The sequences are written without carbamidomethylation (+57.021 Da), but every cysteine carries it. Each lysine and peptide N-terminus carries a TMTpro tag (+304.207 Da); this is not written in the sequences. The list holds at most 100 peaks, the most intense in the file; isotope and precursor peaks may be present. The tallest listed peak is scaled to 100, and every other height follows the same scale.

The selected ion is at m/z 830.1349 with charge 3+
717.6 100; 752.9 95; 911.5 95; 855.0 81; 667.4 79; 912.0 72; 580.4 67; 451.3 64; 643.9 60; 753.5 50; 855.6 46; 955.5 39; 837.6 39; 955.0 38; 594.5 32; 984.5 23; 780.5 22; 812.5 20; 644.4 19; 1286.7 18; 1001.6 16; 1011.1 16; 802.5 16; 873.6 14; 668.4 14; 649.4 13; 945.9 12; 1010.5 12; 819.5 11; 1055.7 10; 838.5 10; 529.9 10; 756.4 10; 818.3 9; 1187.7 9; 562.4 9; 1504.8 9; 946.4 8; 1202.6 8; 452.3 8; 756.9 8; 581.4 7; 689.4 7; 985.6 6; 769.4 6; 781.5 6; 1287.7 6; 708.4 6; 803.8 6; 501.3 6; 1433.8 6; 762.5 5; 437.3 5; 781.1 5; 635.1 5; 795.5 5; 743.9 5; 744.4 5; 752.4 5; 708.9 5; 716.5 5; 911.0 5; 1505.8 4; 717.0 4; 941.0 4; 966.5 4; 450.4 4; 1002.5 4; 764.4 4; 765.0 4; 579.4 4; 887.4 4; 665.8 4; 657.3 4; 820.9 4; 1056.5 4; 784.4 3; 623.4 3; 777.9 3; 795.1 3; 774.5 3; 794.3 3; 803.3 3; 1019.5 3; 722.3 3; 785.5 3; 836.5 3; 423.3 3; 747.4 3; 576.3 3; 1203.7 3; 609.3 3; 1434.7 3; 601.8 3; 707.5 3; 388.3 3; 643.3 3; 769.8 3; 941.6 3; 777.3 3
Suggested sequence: AAELLAQGEVFAFGLSEK (0.99)
Modifications: only the fixed ones | Formula: C102[13C]14H184N22[15N]4O33 | Theoretical neutral mass: 2487.3870 Da | Mass error: -1.7 ppm | Cleavages seen: 15 of 17 | Organism: Streptomyces formicae | Residues the ladder does not order: A1-E3
Fragment matches:
- 451.3: y1+
- 452.3: y1+ 13C
- 529.9: b8++
- 562.4: y2-H2O+
- 576.3: b3+
- 580.4: y2+
- 581.4: y2+ 13C
- 594.5: b9++
- 643.9: b10++
- 649.4: y3-H2O+
- 667.4: y3+
- 668.4: y3+ 13C
- 689.4: b4+
- 717.6: b11++
- 752.9: b12++
- 762.5: y4-H2O+
- 780.5: y4+
- 802.5: b5+
- 803.3: b5+ 13C
- 819.5: y5-H2O+
- 837.6: y5+
- 838.5: y5+ 13C
- 855.0: b14++
- 873.6: b6+
- 911.5: b15++
- 945.9: b16-H2O++
- 955.5: b16++
- 984.5: y6+
- 985.6: y6+ 13C
- 1001.6: b7+
- 1002.5: b7+ 13C
- 1010.5: b17-H2O++
- 1019.5: b17++
- 1055.7: y7+
- 1056.5: y7+ 13C
- 1187.7: b9+
- 1202.6: y8+
- 1203.7: y8+ 13C
- 1286.7: b10+
- 1287.7: b10+ 13C
- 1433.8: b11+
- 1434.7: b11+ 13C
- 1504.8: b12+
- 1505.8: b12+ 13C

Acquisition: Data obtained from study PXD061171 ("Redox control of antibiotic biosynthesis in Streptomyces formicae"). The sample was taken from Streptomyces formicae. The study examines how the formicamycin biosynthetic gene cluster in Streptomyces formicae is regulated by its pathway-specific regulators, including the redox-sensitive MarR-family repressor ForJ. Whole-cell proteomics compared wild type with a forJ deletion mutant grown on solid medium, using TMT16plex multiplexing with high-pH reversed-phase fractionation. Experimental condition: material: whole-cell biomass; medium: SFM agar; time: 5 days growth. Cleavage enzyme: trypsin. Spectra from Orbitrap Eclipse, fragmentation method CID. Fragment m/z values are accurate only to about 0.5.